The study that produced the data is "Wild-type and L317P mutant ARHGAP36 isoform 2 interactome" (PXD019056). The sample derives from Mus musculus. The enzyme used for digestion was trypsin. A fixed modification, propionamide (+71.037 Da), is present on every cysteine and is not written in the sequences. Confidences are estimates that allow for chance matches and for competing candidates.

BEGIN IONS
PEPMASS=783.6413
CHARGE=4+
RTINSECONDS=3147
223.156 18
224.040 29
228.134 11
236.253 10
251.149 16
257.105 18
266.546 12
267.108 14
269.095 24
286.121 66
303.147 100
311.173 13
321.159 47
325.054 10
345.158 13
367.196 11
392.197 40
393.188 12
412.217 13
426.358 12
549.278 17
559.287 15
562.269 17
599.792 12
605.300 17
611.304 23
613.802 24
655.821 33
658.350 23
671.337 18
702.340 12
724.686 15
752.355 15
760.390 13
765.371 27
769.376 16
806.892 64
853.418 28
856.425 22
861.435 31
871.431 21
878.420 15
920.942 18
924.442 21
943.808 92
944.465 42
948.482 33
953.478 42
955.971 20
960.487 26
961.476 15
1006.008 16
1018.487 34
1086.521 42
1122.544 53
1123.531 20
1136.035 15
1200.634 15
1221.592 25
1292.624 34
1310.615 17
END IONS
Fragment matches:
m/z 321.159: y2 +CK
m/z 392.197: y3 +A
m/z 605.300: y5 +NV
m/z 948.482: y8 +SQK
m/z 1122.544: y9 +C
m/z 1221.592: y10 +V
m/z 611.304: y10(2+)
m/z 1292.624: y11 +A
m/z 760.390: y13(2+) +VQ
m/z 853.418: y15(2+) +AD
m/z 953.478: y17(2+) +SL
m/z 1086.521: y19(2+) +HE
m/z 724.686: y19(3+)
m/z 878.420: y23(3+)
m/z 943.808: y25(3+) +PV
m/z 303.147: b2 +CK
m/z 861.435: b7
m/z 960.487: b8 +V
m/z 549.278: b9(2+) +H
m/z 613.802: b10(2+) +E
m/z 806.892: b14(2+)
m/z 856.425: b15(2+) +V
m/z 955.971: b17(2+) +QA
m/z 1136.035: b20(2+) +VCS
m/z 702.340: y12-17(2+)
m/z 944.465: y17-18(2+)
m/z 286.121: b2-17
m/z 228.134: internal-VQ
m/z 267.108: internal-HE
m/z 311.173: internal-PVN
m/z 345.158: internal-AVC
m/z 412.217: internal-PVNT
m/z 559.287: internal-PVNTF
m/z 658.350: internal-PVNTFV
Proposed peptide: CKPVNTFVHESLADVQAVCSQKNVACK - 0.99
Mods: only the fixed ones
Formula: C133H219N39O42S3
Cleavages seen: 17 of 26
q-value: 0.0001
Taxon: Bos taurus
Neutral mass: 3130.536 Da